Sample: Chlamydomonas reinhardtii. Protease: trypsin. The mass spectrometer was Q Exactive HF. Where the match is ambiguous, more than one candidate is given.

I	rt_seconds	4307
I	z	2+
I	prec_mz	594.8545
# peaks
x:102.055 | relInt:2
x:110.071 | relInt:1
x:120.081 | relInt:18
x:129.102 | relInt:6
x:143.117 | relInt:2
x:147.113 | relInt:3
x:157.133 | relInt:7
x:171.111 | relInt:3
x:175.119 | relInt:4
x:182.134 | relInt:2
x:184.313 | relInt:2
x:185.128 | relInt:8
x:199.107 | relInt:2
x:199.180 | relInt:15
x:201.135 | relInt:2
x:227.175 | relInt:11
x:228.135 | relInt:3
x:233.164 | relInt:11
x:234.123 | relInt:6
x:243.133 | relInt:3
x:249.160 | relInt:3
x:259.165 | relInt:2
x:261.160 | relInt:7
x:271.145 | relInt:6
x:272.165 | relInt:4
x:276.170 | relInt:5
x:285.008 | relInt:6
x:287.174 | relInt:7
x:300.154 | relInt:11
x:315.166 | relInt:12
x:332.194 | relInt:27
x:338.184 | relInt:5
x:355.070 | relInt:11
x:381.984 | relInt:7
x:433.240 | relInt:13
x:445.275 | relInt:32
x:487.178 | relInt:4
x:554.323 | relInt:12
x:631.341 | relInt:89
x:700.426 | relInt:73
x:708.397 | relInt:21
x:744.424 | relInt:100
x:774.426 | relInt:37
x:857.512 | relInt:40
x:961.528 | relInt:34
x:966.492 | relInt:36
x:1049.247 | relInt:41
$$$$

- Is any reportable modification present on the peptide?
  Negative.

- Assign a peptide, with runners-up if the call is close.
  LAFLLGELQGK
Match confidence: 0.99

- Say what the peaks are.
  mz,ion
102.055,Imm-E
120.081,Imm-F
129.102,y1-H2O
143.117,internal LG-CO
147.113,y1
157.133,a2
171.111,internal LG
185.128,b2
199.180,internal LL-CO
227.175,internal LL
233.164,internal FL-CO
243.133,internal EL
261.160,internal FL
300.154,internal LGE
315.166,y3-NH3
332.194,b3
445.275,b4
631.341,y6
744.424,b7
857.512,b8

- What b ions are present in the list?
  b2, b3, b4, b7 and b8.

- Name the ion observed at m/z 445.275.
  For m/z 445.275, the assignment is b4: the first 4 residues (LAFL), charge 1+.

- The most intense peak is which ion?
  The peak at m/z 744.424 is b7: the first 7 residues (LAFLLGE), charge 1+.